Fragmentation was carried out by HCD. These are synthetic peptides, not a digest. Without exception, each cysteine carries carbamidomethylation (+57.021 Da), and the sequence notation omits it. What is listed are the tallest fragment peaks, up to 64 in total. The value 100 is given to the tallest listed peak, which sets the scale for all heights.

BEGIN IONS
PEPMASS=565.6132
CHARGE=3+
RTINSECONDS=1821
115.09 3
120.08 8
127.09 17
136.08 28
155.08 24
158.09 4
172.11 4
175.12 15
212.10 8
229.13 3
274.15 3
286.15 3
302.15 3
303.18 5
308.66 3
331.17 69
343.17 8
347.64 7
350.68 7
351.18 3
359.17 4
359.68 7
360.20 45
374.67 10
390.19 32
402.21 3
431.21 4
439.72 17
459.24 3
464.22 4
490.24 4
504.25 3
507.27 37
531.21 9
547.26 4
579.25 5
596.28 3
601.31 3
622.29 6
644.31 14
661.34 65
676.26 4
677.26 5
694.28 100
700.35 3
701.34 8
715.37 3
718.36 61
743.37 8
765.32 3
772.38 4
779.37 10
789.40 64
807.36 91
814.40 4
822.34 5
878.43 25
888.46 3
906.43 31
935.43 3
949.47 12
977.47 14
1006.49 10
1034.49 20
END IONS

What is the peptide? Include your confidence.
YGSRDDLVAGPGFGGAR
Probability: 0.99
Not ruled out: none close

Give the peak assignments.
175.12: y(1) | 303.18: y(3) | 360.20: y(4) | 507.27: y(5) | 661.34: y(7) | 331.17: y(7)^2 | 718.36: y(8) | 359.68: y(8)^2 | 789.40: y(9) | 464.22: b(4) | 579.25: b(5) | 694.28: b(6) | 347.64: b(6)^2 | 807.36: b(7) | 906.43: b(8) | 977.47: b(9) | 1034.49: b(10) | 158.09: y(1)-17 | 229.13: y(2)-17 | 286.15: y(3)-17 | 343.17: y(4)-17 | 490.24: y(5)-17 | 547.26: y(6)-17 | 701.34: y(8)-17 | 772.38: y(9)-17 | 677.26: b(6)-17 | 779.37: a(7) | 878.43: a(8) | 949.47: a(9) | 1006.49: a(10) | 127.09: internal-GP-28 | 155.08: internal-GP | 212.10: internal-GPG | 302.15: internal-PGF | 359.17: internal-GPGF | 120.08: immonium F | 136.08: immonium Y